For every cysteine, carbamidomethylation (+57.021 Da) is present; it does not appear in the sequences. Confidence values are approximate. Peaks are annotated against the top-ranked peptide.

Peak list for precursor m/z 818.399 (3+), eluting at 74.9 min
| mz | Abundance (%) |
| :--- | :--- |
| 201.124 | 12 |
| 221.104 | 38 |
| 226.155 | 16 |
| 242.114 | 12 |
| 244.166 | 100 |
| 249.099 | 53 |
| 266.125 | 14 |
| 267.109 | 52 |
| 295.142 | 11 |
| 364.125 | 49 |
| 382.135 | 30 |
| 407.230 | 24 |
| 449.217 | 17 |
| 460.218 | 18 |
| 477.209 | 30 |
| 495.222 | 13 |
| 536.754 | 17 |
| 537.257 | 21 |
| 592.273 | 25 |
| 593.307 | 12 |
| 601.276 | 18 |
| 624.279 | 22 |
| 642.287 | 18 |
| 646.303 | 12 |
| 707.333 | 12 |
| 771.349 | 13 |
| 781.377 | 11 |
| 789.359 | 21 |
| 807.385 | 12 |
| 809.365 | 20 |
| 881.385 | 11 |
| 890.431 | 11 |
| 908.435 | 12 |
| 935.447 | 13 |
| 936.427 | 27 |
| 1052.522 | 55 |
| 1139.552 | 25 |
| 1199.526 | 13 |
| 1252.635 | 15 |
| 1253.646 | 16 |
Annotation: y2 244.166; y3 407.230; y4 593.307; y9 1052.522; y10 1139.552; y11 1252.635; b2 267.109; b3 382.135; b4 495.222; b5 642.287; b6 789.359; b7 936.427; b9²⁺ 601.276; y2-H2O 226.155; b2-H2O 249.099; b3-H2O 364.125; b4-H2O 477.209; b5-H2O 624.279; b6-H2O 771.349; b9-H2O²⁺ 592.273; a7 908.435; internal LS 201.124; internal SPG 242.114; internal HQ 266.125; internal PGSAF 460.218; internal PGSAFW 646.303; y11 13C 1253.646
Suggested sequence: EHDLFFFHQLSPGSAFWYPK (firm)
Modified residues: none
Elemental formula: C121H157N27O29
Explained intensity: 78%
Backbone bonds with an ion: 12 of 19
Measured neutral mass: 2452.175 Da

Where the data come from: The proteins had been digested by trypsin. Fragmentation was carried out by HCD.